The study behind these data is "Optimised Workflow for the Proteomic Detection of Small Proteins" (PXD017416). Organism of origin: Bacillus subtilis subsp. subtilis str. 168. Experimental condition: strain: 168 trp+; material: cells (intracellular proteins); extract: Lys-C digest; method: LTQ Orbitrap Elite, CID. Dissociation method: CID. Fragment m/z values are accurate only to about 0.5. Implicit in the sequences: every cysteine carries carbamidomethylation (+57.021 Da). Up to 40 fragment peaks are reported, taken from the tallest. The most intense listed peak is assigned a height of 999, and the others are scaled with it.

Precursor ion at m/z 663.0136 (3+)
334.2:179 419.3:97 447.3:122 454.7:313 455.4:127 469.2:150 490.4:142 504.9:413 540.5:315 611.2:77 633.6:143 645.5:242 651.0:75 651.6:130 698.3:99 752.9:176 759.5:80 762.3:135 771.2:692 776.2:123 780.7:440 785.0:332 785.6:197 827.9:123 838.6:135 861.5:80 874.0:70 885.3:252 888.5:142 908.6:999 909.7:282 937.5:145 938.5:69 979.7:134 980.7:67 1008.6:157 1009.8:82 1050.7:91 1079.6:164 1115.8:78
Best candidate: AFDIPFFVAAPLSTFDTK, probability 99%
PTMs: none
Monoisotopic mass: 1986.0139 Da
Mass error: +2.6 ppm
Taxon: Bacillus subtilis
Neutral mass: 1986.019 Da
Peptide ends: one end was not made by the enzyme
Explained peaks: b3 = 334.2, a4 = 419.3, b4 = 447.3, y8(2+) = 454.7, y9(2+) = 490.4, b9(2+) = 504.9, b10(2+) = 540.5, b12(2+) = 645.5, y6 = 698.3, y14(2+) = 771.2, y15(2+) = 827.9, b7 = 838.6, b16-18(2+) = 861.5, y16(2+) = 885.3, y8 = 908.6, y8+i = 909.7, b8 = 937.5, b8+i = 938.5, y9 = 979.7, y9+i = 980.7, b9 = 1008.6, b9+i = 1009.8, y10 = 1050.7, b10 = 1079.6